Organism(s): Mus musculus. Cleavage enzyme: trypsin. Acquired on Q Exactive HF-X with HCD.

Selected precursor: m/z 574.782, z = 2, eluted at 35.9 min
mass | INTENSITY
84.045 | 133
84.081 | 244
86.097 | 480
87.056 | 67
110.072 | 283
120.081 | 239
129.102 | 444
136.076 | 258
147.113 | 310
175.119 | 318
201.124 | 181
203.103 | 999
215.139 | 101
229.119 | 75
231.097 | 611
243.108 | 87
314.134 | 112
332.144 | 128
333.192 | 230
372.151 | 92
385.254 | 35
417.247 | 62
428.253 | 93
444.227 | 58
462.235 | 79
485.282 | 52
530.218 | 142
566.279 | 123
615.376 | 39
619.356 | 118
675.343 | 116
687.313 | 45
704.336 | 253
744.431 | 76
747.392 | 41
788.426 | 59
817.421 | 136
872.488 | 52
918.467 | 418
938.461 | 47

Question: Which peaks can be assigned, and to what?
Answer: 84.045 immonium E-H2O | 84.081 immonium K-NH3 | 86.097 immonium L/I | 87.056 immonium N | 129.102 y1-H2O | 147.113 y1 | 203.103 a2 | 215.139 internal TL | 231.097 b2 | 243.108 internal NQ | 314.134 b3-H2O | 332.144 b3 | 333.192 y2 | 372.151 internal NQE | 444.227 y3-H2O | 462.235 y3 | 687.313 y5-NH3 | 704.336 y5 | 817.421 y6 | 918.467 y7

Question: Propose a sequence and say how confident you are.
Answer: TETLNQEWK
Confidence: near certain

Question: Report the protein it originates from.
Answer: Histone-lysine N-methyltransferase EZH2 (Ezh2, Q61188), residues 53 to 61 (not unique: other genes encoding it, 1).

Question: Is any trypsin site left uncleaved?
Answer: None present.